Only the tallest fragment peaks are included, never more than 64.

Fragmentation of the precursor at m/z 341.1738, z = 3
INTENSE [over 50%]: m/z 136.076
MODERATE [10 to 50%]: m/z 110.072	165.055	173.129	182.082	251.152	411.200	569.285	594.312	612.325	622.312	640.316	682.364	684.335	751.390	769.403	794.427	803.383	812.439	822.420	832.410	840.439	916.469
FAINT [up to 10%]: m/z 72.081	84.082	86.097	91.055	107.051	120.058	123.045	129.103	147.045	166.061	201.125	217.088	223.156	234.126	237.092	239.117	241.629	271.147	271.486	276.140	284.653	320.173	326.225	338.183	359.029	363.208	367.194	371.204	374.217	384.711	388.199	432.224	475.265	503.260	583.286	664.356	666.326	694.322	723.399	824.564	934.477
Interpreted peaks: 136.076 = Imm-Y, 769.403 = b(7), 173.129 = a(2), 182.082 = y(1), 110.072 = Imm-H, 684.335 = y(6), 803.383 = y(7)-H2O, 812.439 = a(8), 751.390 = b(7)-H2O, 682.364 = b(6), 822.420 = b(8)-H2O, 840.439 = b(8), 411.200 = y(7)++, 916.469 = y(8)-H2O, 251.152 = internal LH, 583.286 = y(5), 338.183 = b(3), 86.097 = Imm-L/I, 320.173 = b(3)-H2O, 664.356 = b(6)-H2O, 223.156 = internal LH-CO, 934.477 = y(8), 432.224 = internal TSRS, 666.326 = y(6)-H2O, 239.117 = internal HT, 201.125 = b(2)
Peptide call: SLHTSRSAY
Probability: 99%
Chemical formula: C43H68N14O15
Mass error: +0.7 ppm
Matched intensity: 60%
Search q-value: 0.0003
Protein match: E3 ubiquitin-protein ligase UBR4 (UBR4, Q5T4S7)
Taxon: Homo sapiens
Precursor neutral mass: 1020.500 Da
Order taken from the database: S5-R6

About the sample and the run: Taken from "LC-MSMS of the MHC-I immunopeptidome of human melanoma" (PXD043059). The sample was sourced from Homo sapiens. No protease was added before measurement. Mass spectrometer used: orbitrap.